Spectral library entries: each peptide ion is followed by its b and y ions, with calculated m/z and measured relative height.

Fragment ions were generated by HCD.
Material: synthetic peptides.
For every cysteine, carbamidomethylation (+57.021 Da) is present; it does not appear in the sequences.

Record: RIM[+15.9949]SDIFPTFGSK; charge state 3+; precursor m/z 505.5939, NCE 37
BEGIN PEAKS
[147.113, 102] (y(1))
[209.118, 45] (b(3)^2+)
[234.145, 69] (y(2))
[270.145, 12] (y(5)^2+)
[270.192, 46] (b(2))
[291.166, 151] (y(3))
[318.671, 103] (y(6)^2+)
[392.205, 8] (y(7)^2+)
[417.228, 91] (b(3))
[438.235, 206] (y(4))
[504.260, 42] (b(4))
[506.261, 33] (y(9)^2+)
[539.273, 187] (b(9)^2+)
[539.282, 187] (y(5))
[619.287, 999] (b(5))
[636.335, 501] (y(6))
[732.371, 332] (b(6))
[783.404, 72] (y(7))
[879.439, 36] (b(7))
END PEAKS

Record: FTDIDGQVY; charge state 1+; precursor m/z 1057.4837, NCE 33
BEGIN PEAKS
[182.081, 108] (y(1))
[249.123, 242] (b(2))
[281.150, 99] (y(2))
[364.150, 999] (b(3))
[477.234, 214] (b(4))
[592.261, 264] (b(5))
[649.283, 69] (b(6))
[777.341, 148] (b(7))
[876.410, 140] (b(8))
END PEAKS

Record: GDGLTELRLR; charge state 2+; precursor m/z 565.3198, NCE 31
BEGIN PEAKS
[173.056, 15] (b(2))
[175.119, 85] (y(1))
[230.077, 51] (b(3))
[288.203, 21] (y(2))
[343.161, 13] (b(4))
[343.719, 8] (y(5)^2+)
[394.243, 23] (y(6)^2+)
[444.209, 8] (b(5))
[444.304, 8] (y(3))
[450.785, 13] (y(7)^2+)
[479.296, 999] (y(8)^2+)
[536.809, 15] (y(9)^2+)
[557.388, 32] (y(4))
[573.251, 6] (b(6))
[686.431, 10] (y(5))
[787.478, 27] (y(6))
[842.437, 17] (b(8))
[900.562, 1] (y(7))
[955.521, 18] (b(9))
[957.584, 1] (y(8))
END PEAKS

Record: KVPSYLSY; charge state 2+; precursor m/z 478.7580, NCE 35
BEGIN PEAKS
[182.081, 999] (y(1))
[228.171, 97] (b(2))
[269.113, 693] (y(2))
[325.223, 9] (b(3))
[382.197, 20] (y(3))
[388.221, 8] (b(7)^2+)
[412.255, 34] (b(4))
[575.319, 240] (b(5))
[688.403, 111] (b(6))
[729.345, 32] (y(6))
[775.435, 60] (b(7))
END PEAKS

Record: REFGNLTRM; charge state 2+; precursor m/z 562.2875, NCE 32
BEGIN PEAKS
[150.058, 233] (y(1))
[286.151, 155] (b(2))
[306.159, 76] (y(2))
[359.188, 32] (b(6)^2+)
[407.207, 80] (y(3))
[409.711, 86] (b(7)^2+)
[433.219, 90] (b(3))
[487.762, 999] (b(8)^2+)
[490.241, 89] (b(4))
[520.291, 104] (y(4))
[604.284, 616] (b(5))
[691.356, 183] (y(6))
[717.368, 629] (b(6))
[818.416, 441] (b(7))
[838.424, 598] (y(7))
[967.467, 472] (y(8))
END PEAKS

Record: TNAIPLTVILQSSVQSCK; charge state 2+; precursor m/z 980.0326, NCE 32
BEGIN PEAKS
[147.113, 21] (y(1))
[216.098, 474] (b(2))
[287.135, 999] (b(3))
[307.143, 31] (y(2))
[394.175, 54] (y(3))
[400.219, 71] (b(4))
[497.272, 21] (b(5))
[522.234, 63] (y(4))
[610.356, 13] (b(6))
[621.302, 36] (y(5))
[708.334, 70] (y(6))
[711.404, 14] (b(7))
[780.427, 25] (y(14)^2+)
[795.367, 175] (y(7))
[810.472, 25] (b(8))
[923.425, 120] (y(8))
[1036.509, 237] (y(9))
[1149.593, 184] (y(10))
[1248.662, 75] (y(11))
[1349.709, 98] (y(12))
[1462.793, 27] (y(13))
[1559.846, 642] (y(14))
[1672.930, 16] (y(15))
END PEAKS

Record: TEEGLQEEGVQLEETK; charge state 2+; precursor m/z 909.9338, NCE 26
BEGIN PEAKS
[147.113, 67] (y(1))
[231.098, 500] (b(2))
[248.160, 264] (y(2))
[360.140, 276] (b(3))
[377.203, 284] (y(3))
[417.162, 308] (b(4))
[506.246, 375] (y(4))
[530.246, 294] (b(5))
[619.330, 407] (y(5))
[645.315, 89] (y(11)^2+)
[658.304, 205] (b(6))
[730.367, 104] (y(13)^2+)
[747.388, 534] (y(6))
[787.347, 180] (b(7))
[794.889, 359] (y(14)^2+)
[846.457, 139] (y(7))
[859.410, 24] (y(15)^2+)
[903.478, 972] (y(8))
[916.389, 179] (b(8))
[973.411, 27] (b(9))
[1032.521, 720] (y(9))
[1072.479, 140] (b(10))
[1161.563, 999] (y(10))
[1200.538, 76] (b(11))
[1289.622, 599] (y(11))
[1313.622, 54] (b(12))
[1402.706, 79] (y(12))
[1442.665, 47] (b(13))
[1459.728, 205] (y(13))
[1588.770, 21] (y(14))
END PEAKS

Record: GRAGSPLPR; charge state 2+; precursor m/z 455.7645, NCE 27
BEGIN PEAKS
[175.119, 319] (y(1))
[214.130, 266] (b(2))
[241.658, 27] (y(4)^2+)
[263.640, 150] (b(6)^2+)
[272.172, 193] (y(2))
[285.167, 66] (b(3))
[320.182, 37] (b(7)^2+)
[342.188, 25] (b(4))
[368.709, 25] (b(8)^2+)
[385.256, 25] (y(3))
[427.254, 67] (y(8)^2+)
[429.220, 102] (b(5))
[482.309, 352] (y(4))
[526.273, 20] (b(6))
[569.341, 86] (y(5))
[626.362, 312] (y(6))
[639.357, 999] (b(7))
[697.399, 816] (y(7))
[736.410, 184] (b(8))
END PEAKS

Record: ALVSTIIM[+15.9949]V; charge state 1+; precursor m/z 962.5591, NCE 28
BEGIN PEAKS
[185.128, 183] (b(2))
[265.122, 739] (y(2))
[284.197, 385] (b(3))
[371.229, 127] (b(4))
[378.206, 999] (y(3))
[472.277, 519] (b(5))
[491.290, 223] (y(4))
[585.361, 843] (b(6))
[592.337, 171] (y(5))
[679.370, 128] (y(6))
[698.445, 408] (b(7))
[778.438, 48] (y(7))
[845.480, 158] (b(8))
END PEAKS

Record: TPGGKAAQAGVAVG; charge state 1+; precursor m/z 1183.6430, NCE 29
BEGIN PEAKS
[199.108, 41] (b(2))
[313.151, 25] (b(4))
[441.246, 280] (b(5))
[512.283, 275] (b(6))
[583.320, 389] (b(7))
[601.330, 31] (y(7))
[711.378, 484] (b(8))
[782.416, 553] (b(9))
[839.437, 221] (b(10))
[871.500, 51] (y(10))
[928.521, 92] (y(11))
[938.505, 919] (b(11))
[985.543, 344] (y(12))
[1009.543, 649] (b(12))
[1082.595, 139] (y(13))
[1108.611, 999] (b(13))
END PEAKS

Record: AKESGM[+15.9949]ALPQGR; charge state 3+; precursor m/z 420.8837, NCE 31
BEGIN PEAKS
[175.119, 26] (y(1))
[200.139, 12] (b(2))
[229.130, 91] (y(4)^2+)
[232.140, 26] (y(2))
[237.121, 1] (b(5)^2+)
[285.672, 3] (y(5)^2+)
[310.639, 69] (b(6)^2+)
[321.190, 3] (y(6)^2+)
[329.182, 7] (b(3))
[346.158, 20] (b(7)^2+)
[360.199, 44] (y(3))
[416.214, 5] (b(4))
[457.252, 999] (y(4))
[473.235, 32] (b(5))
[570.336, 21] (y(5))
[620.271, 85] (b(6))
[641.373, 30] (y(6))
[691.308, 191] (b(7))
[804.392, 6] (b(8))
END PEAKS